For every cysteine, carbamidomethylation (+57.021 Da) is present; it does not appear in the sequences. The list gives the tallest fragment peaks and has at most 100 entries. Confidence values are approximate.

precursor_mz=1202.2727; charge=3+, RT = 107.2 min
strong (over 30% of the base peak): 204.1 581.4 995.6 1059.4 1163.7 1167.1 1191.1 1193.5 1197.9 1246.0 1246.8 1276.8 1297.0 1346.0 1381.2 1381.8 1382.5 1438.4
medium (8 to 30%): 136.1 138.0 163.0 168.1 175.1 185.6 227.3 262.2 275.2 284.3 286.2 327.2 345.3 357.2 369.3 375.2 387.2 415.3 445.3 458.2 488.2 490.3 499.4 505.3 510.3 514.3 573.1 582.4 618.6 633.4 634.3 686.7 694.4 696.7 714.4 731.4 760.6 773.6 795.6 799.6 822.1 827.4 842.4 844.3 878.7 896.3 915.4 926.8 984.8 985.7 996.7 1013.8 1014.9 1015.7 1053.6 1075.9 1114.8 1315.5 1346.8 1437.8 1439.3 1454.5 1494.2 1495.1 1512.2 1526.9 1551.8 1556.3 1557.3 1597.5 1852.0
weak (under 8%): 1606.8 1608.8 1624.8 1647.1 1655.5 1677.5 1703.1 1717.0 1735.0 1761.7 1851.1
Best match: QDTCLILAVTPANTDLANSDALQIASIVDPDGHR (0.99)
Monoisotopic mass: 3603.7839 Da | Bond coverage: 13 of 33 | Measured neutral mass: 3603.796 Da
Fragment annotation: {"y1": 175.1, "b3-H2O": 327.2, "b3": 345.3, "y3": 369.3, "b4-NH3": 488.2, "b4": 505.3, "y5": 581.4, "y5 M+1": 582.4, "b6-NH3": 714.4, "b6": 731.4, "y7": 795.6, "b7-NH3": 827.4, "b7": 844.3, "b8 or y27-H2O+++": 915.4, "y9": 995.6, "y24++": 1246.0, "y26++": 1346.0, "y27++": 1381.2, "y28++": 1437.8, "y29++": 1494.2, "y15": 1606.8}

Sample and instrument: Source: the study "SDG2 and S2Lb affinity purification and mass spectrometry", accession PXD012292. This one is from Arabidopsis thaliana. Proteolytic enzyme: trypsin. Measurements were performed with Orbitrap Fusion as the instrument. Fragments were measured at unit resolution, so match them within 0.5 m/z.